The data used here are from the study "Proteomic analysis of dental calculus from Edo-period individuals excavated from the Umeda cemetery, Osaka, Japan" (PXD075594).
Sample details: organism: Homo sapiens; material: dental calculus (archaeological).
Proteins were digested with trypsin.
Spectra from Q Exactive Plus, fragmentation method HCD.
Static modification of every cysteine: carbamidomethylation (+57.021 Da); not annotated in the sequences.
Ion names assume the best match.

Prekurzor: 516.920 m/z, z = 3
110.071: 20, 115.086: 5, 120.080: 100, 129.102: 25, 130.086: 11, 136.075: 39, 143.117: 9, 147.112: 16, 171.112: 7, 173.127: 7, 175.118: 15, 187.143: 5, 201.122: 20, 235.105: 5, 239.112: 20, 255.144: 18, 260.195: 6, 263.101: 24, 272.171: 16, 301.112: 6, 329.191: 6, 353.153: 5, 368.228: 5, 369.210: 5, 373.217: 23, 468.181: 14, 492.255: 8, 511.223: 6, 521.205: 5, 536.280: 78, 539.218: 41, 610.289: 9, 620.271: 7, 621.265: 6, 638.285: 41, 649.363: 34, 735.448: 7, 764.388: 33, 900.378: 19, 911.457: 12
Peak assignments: 175.12 y_1 +R, 272.17 y_2 +P, 373.22 y_3 +T, 536.28 y_4 +Y, 649.36 y_5 +I, 764.39 y_6 +D, 911.46 y_7 +F, 239.11 b_2 +TH, 353.15 b_3 +N, 468.18 b_4 +D, 539.22 b_5 +A, 638.29 b_6 +V, 900.38 b_8 +FD, 255.14 y_2-17, 521.21 b_5-18, 620.27 b_6-18, 621.27 b_6-17, 511.22 a_5, 610.29 a_6, 143.12 internal AV-28, 171.11 internal AV, 235.11 internal FD-28, 263.10 internal FD, 301.11 internal NDA, 110.07 immonium H, 120.08 immonium F, 136.08 immonium Y
Possible identities:
* THNDAVFDIYTPR [0.99]
Modified residues: none; Explained intensity: 83%